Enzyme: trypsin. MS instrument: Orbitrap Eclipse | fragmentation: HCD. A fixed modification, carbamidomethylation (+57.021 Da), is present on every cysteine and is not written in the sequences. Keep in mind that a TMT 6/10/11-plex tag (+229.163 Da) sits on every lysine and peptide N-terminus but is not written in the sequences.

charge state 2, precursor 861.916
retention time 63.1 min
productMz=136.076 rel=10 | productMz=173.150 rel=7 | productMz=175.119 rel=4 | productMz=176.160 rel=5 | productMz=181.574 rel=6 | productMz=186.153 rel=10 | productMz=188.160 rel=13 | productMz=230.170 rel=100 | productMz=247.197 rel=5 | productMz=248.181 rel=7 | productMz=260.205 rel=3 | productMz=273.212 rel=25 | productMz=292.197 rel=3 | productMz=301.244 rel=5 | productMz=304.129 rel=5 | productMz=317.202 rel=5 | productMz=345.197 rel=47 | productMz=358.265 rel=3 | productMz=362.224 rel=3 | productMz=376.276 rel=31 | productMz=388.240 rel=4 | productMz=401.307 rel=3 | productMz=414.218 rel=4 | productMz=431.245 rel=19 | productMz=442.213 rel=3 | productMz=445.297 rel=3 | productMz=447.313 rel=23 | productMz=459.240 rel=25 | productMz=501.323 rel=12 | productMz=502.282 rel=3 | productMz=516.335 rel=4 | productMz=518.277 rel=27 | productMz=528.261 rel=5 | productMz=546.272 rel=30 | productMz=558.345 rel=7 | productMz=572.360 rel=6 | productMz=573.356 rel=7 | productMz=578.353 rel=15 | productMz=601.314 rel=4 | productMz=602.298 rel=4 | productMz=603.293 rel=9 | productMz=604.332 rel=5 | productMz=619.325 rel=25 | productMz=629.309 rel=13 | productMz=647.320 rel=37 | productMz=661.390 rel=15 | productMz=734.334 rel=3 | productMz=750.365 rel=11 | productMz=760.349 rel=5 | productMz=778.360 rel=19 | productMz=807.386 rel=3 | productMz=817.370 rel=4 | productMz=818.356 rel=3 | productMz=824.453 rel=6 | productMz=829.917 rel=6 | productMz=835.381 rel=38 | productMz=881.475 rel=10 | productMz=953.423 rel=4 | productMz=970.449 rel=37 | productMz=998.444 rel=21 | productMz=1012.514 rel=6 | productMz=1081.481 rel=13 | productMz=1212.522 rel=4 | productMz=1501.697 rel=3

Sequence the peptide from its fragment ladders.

The neutral mass of the precursor (m/z 861.916, 2+) is 1721.817 Da.

y ions: C-terminus first, starting mass water plus a proton (19.018):
y1 376.276: +357.258 = K(+229.16)
y2 447.313: +71.037 = A
y3 578.353: +131.040 = M
Subtracting the last y ion from MH+: 1144.47 = unidentified residues

b series, read from the N-terminus, beginning at a proton (1.007):
b1 345.197: +344.190 = D with the terminal +229.16
b2 459.240: +114.043 = N
b3 546.272: +87.032 = S
b4 647.320: +101.048 = T
b5 778.360: +131.040 = M
b6 835.381: +57.021 = G
b7 998.444: +163.063 = Y

Given the precursor mass, the b ion at 998.444 and the y ion at 578.353 break bonds that are 147.04 apart: M(+15.99)

Spectrum assigned to DNSTMGYM[Oxidation]MAK (calc. 1721.819 Da).

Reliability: 0.98
Peak annotations: 136.08 (Imm-Y) | 230.17 (cleaved tag) | 317.20 (a1) | 345.20 (b1) | 358.27 (y1-H2O) | 376.28 (y1) | 431.25 (a2) | 442.21 (b2-NH3) | 447.31 (y2) | 459.24 (b2) | 518.28 (a3) | 528.26 (b3-H2O) | 546.27 (b3) | 578.35 (y3) | 619.33 (a4) | 629.31 (b4-H2O) | 647.32 (b4) | 661.39 (y4-CH4SO) | 750.37 (a5) | 760.35 (b5-H2O) | 778.36 (b5) | 807.39 (a6) | 817.37 (b6-H2O) | 818.36 (b6-NH3) | 824.45 (y5-CH4SO) | 829.92 (p-CH4SO(2+)) | 835.38 (b6) | 881.48 (y6-CH4SO) | 970.45 (a7) | 998.44 (b7) | 1012.51 (y7-CH4SO) | 1081.48 (b8-CH4SO) | 1212.52 (b9-CH4SO)